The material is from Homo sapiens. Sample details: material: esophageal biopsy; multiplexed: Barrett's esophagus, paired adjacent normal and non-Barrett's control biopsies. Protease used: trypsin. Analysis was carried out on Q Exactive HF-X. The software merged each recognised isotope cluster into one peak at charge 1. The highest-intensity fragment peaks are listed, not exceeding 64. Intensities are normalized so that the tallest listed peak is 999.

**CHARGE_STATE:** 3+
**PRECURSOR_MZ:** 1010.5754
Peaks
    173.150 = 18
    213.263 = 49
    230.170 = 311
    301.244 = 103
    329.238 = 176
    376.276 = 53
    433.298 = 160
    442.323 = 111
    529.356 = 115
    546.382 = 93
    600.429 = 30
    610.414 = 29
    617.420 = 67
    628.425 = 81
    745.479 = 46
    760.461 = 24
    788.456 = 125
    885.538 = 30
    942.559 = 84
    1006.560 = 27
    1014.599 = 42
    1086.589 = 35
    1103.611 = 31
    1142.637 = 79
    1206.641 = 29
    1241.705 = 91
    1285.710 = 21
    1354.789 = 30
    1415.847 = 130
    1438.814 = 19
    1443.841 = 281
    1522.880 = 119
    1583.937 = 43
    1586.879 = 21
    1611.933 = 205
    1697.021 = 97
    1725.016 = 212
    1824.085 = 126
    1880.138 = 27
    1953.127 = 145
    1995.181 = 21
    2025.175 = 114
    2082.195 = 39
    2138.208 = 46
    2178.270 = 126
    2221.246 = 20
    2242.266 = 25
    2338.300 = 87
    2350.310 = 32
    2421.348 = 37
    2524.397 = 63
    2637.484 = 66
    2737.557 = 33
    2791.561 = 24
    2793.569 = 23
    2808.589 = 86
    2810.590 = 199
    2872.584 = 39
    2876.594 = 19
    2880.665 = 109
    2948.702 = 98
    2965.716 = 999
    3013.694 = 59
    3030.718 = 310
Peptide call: [+229.1629]-VLSVC[+57.0215]PSNK[+229.1629]PAIVEAGGM[+15.9949]QALGK[+229.1629], probability 0.99
Modified residues: a TMT 6/10/11-plex tag on the N-terminus, carbamidomethylation on C5, a TMT 6/10/11-plex tag on K9, oxidation on M18 and a TMT 6/10/11-plex tag on K23
Chemical formula: C124[13C]12H232N31[15N]3O38S2
Calculated monoisotopic mass: 3028.7022 Da
Error: +0.7 ppm
Bond coverage: 18 of 22
Protein: Junction plakoglobin (JUP, P14923)
Taxon: Homo sapiens
Neutral mass: 3028.704 Da
Order not shown by the fragments: P6-N8, P10-A11
Peak assignments: cleaved tag at 230.170, b9+ at 1443.841, b12+ at 1725.016, b11+ at 1611.933, b1+ at 329.238, y2+ at 433.298, b14+ at 1953.127, a9+ at 1415.847, b13+ at 1824.085, y18-CH4SO+ at 2178.270, b5+ at 788.456, b10-H2O+ at 1522.880, b3+ at 529.356, b2+ at 442.323, a1+ at 301.244, a12+ at 1697.021, y3+ at 546.382, y11-CH4SO+ at 1241.705, y19-CH4SO+ at 2338.300, y8-CH4SO+ at 942.559, b4+ at 628.425, y10-CH4SO+ at 1142.637, y4+ at 617.420, y22-CH4SO+ at 2637.484, y21-CH4SO+ at 2524.397, y1+ at 376.276, y5+ at 745.479, b17+ at 2138.208, a11+ at 1583.937, b8+ at 1086.589, a4+ at 600.429, y12-CH4SO+ at 1354.789, y7-CH4SO+ at 885.538, b4-H2O+ at 610.414, y10+ at 1206.641, y15-CH4SO+ at 1880.138, y8+ at 1006.560, y18+ at 2242.266, a5+ at 760.461, y14+ at 1586.879, b18-CH4SO+ at 2221.246